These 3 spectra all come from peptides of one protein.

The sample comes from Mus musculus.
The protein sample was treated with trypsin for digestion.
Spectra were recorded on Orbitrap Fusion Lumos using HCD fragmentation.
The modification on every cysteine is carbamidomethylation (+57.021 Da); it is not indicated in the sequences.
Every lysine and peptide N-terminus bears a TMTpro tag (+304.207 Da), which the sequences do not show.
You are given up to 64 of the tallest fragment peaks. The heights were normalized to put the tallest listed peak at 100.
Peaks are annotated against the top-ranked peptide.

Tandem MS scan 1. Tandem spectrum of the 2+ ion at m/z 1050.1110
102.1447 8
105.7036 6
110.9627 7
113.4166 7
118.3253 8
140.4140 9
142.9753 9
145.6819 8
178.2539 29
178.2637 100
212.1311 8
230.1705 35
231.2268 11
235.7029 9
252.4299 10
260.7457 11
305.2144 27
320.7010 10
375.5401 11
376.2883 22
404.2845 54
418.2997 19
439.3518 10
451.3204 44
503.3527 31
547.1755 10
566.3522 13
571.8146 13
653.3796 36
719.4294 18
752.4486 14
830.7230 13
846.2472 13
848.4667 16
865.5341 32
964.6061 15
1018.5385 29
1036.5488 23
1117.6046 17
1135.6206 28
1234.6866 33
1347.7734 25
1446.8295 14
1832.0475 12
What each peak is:
y1: 451.3204
y2: 566.3522
y3: 653.3796
y4: 752.4486
y5: 865.5341
y6: 964.6061
b1: 404.2845
b2: 503.3527
b4: 719.4294
b5: 848.4667
b7: 1036.5488
b8: 1135.6206
b9: 1234.6866
b10: 1347.7734
b11: 1446.8295
b7-H2O: 1018.5385
b8-H2O: 1117.6046
a1: 376.2883
intact tag: 305.2144
Leading candidate: VVTDETSVVLVSDK (99%)

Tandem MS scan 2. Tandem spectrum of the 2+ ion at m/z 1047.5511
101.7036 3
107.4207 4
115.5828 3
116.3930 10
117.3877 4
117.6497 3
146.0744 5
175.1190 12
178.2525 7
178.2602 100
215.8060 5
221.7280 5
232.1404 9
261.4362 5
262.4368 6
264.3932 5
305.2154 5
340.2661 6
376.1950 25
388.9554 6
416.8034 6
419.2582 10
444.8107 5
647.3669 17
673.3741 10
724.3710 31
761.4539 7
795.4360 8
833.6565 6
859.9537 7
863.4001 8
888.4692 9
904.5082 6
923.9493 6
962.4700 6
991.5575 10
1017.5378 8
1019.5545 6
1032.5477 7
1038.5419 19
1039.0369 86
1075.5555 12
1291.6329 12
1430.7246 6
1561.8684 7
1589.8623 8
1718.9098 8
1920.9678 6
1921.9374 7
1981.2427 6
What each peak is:
y1: 175.1190
y2: 232.1404
y4: 376.1950
y8: 863.4001
y9: 962.4700
y10: 1075.5555
y12: 1291.6329
y13 2+: 724.3710
b1: 419.2582
b3: 647.3669
b6: 1019.5545
b9 2+: 673.3741
b11: 1589.8623
b11 2+: 795.4360
b12: 1718.9098
b12 2+: 859.9537
b13 2+: 888.4692
a11: 1561.8684
precursor-H2O 2+: 1038.5419
precursor-NH3 2+: 1039.0369
intact tag: 305.2154
Leading candidate: NIDRSEIVNMLEGSGR (99%)

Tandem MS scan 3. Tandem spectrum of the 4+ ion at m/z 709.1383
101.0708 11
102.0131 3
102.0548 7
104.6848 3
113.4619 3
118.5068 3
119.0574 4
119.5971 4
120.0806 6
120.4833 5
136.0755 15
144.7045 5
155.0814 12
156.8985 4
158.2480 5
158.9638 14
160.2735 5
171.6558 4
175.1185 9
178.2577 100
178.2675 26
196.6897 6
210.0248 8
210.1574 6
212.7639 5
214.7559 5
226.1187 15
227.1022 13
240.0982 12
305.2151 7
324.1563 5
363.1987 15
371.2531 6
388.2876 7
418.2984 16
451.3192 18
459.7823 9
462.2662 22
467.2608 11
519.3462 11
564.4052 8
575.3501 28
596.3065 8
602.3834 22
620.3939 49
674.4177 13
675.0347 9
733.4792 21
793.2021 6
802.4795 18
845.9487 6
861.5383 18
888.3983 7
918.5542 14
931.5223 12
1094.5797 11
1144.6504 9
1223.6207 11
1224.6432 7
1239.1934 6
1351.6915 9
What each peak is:
y1: 175.1185
y3: 363.1987
y4: 462.2662
y5: 575.3501
y6: 674.4177
y7: 802.4795
y8: 931.5223
y9: 1094.5797
y10: 1223.6207
y11: 1351.6915
b1: 418.2984
b2: 519.3462
b3: 620.3939
b4: 733.4792
b5: 861.5383
b6: 918.5542
b8: 1144.6504
b3-H2O: 602.3834
GP internal: 155.0814
PGA internal: 226.1187
PE internal: 227.1022
PEP internal: 324.1563
PGALQ internal: 467.2608
PGALQE internal: 596.3065
immonium Q: 101.0708
immonium E: 102.0548
immonium Y: 136.0755
intact tag: 305.2151
Leading candidate: ITTIQGPEPGALQEYEQVLVSTR (99%)

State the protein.
Ankyrin-1 (Ank1, Q02357).